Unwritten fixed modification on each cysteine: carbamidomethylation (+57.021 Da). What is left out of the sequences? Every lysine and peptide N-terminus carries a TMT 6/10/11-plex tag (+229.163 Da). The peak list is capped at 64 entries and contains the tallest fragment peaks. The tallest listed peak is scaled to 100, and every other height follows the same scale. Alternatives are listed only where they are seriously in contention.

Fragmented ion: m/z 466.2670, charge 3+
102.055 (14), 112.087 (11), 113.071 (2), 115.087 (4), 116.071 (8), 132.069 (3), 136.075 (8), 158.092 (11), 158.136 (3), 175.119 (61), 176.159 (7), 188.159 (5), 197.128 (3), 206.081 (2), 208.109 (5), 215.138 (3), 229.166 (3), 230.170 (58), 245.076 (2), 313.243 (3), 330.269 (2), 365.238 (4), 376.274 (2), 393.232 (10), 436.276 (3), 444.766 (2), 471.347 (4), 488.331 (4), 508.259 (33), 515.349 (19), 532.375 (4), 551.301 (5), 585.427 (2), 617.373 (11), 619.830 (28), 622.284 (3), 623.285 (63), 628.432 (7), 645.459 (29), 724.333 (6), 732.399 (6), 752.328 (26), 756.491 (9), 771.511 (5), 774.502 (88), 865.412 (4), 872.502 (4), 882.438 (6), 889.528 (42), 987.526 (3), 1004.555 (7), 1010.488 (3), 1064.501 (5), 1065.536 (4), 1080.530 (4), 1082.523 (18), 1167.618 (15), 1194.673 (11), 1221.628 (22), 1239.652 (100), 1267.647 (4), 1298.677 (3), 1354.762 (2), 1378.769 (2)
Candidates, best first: {"YDDELKR": "high, 99%"}
Modifications: only the fixed ones; Chemical formula: C56[13C]8H103N13[15N]2O19; Calculated monoisotopic mass: 1395.7764 Da; Mass error: +2.0 ppm; Intensity explained: 62%; Cleavages seen: 6 of 6; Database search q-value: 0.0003; Precursor neutral mass: 1395.779 Da; Stretches of unproven order: none
Peak annotations: y4 = 774.50, b3 = 623.29, y1 = 175.12, cleaved tag = 230.17, y5 = 889.53, b2 = 508.26, y3 = 645.46, b4 = 752.33, y2-17 = 515.35, immonium E = 102.06, immonium R-17 = 112.09, y1-17 = 158.09, b1 = 393.23, y4-18 = 756.49, immonium Y = 136.08, y6 = 1004.56, y3-17 = 628.43, a4 = 724.33, b5 = 865.41, a1 = 365.24, y5-17 = 872.50, y2 = 532.38, int(LK) = 471.35, y6-17 = 987.53, int(DE) = 245.08

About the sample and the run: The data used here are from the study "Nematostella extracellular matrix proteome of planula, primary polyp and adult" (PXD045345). Sample from Nematostella vectensis. Sample details: material: decellularized mesoglea (extracellular matrix). Proteolysis was carried out with trypsin. The instrument was Q Exactive.